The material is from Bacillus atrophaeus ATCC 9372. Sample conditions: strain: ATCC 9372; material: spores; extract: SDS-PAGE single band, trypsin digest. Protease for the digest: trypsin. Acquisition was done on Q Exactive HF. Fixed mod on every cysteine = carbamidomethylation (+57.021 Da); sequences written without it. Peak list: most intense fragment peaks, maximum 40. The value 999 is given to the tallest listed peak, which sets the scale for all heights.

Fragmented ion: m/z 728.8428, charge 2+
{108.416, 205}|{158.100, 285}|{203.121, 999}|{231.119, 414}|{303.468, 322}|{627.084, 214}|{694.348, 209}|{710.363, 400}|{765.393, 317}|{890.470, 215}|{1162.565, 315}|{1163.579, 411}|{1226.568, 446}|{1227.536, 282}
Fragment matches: a2 at 203.121 | b2 at 231.119 | y6 at 694.348 | y7 at 765.393 | y12-CH4SO at 1162.565 | y12 at 1226.568
Sequence: MVSSGTEATM[Oxidation]SALR
Assignment confidence: possible
Close rivals: n/a
Precursor neutral mass: 1455.671 Da